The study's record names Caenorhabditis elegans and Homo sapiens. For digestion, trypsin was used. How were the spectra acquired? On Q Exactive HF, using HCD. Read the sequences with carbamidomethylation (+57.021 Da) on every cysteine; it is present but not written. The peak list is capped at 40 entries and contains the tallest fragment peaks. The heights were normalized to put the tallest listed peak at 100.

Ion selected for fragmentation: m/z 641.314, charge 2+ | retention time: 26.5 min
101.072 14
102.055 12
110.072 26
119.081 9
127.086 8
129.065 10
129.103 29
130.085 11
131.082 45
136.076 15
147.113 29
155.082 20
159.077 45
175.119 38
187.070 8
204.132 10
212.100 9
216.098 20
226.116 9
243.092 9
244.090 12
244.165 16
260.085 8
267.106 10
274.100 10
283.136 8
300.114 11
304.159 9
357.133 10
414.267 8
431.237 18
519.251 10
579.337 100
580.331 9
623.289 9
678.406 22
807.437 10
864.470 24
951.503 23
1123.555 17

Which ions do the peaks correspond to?
m/z 175.119: y1
m/z 579.337: y5
m/z 678.406: y6
m/z 864.470: y8
m/z 951.503: y9
m/z 1123.555: y11
m/z 159.077: b2
m/z 216.098: b3
m/z 131.082: a2
m/z 101.072: internal AG-CO
m/z 129.065: internal AG
m/z 187.070: internal GE
m/z 102.055: imm(E)
m/z 110.072: imm(H)

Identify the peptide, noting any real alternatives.
SAGDSGEVPAHVR
Chance of being right: 99%
Close rivals: none found

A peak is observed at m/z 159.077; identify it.
m/z 159.077 is assigned as b2, that is, the first 2 residues (SA), charge 1+.

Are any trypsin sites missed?
None were missed.

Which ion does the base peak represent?
m/z 579.337 is labelled y5, which refers to the last 5 residues (PAHVR), charge 1+.

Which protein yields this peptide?
C-CAP/cofactor C-like domain-containing protein (cas-1, Q95YA9, Caenorhabditis elegans), residues 745 to 757.